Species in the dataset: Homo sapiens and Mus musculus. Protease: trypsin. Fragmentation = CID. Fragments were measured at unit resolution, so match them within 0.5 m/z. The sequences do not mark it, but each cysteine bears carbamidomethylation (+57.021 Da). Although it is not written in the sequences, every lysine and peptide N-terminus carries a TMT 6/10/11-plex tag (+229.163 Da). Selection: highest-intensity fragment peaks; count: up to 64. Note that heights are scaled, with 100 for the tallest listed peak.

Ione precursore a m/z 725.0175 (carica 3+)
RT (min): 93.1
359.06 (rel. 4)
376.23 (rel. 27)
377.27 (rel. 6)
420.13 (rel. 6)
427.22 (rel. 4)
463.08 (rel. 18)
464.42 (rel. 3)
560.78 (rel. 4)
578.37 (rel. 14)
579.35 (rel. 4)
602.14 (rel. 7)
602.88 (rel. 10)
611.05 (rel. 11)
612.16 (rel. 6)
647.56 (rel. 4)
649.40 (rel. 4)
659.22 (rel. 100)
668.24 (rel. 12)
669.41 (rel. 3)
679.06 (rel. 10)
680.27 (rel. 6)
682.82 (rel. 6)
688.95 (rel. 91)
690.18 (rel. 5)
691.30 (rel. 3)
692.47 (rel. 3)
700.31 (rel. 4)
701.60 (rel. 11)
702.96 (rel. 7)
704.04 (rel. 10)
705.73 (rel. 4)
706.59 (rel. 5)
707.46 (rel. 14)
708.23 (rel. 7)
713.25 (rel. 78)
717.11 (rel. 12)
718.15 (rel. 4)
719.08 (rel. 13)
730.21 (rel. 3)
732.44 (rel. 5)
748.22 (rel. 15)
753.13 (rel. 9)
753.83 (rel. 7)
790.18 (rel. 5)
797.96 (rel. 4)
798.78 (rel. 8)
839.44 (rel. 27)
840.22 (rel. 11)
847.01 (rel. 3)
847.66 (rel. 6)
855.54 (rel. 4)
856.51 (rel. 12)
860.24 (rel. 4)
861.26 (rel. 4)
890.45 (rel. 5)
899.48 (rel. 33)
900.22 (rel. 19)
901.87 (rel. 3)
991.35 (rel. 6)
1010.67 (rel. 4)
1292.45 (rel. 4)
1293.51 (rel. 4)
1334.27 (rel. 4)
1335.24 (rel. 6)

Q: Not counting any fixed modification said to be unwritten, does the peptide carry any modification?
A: None to report.

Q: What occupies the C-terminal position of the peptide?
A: K (lysine).

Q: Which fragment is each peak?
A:
376.23 y1
377.27 y1 isotope
463.08 y2
560.78 b9++
578.37 y3
579.35 y3 isotope
611.05 b10++
659.22 b11-H2O++
668.24 b11++
679.06 y4
719.08 prec-H2O+++
748.22 b12++
839.44 y5
860.24 b7
899.48 b15++
991.35 b8

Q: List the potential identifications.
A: GAGCDVAMETLCTDSK [very strong, 99%]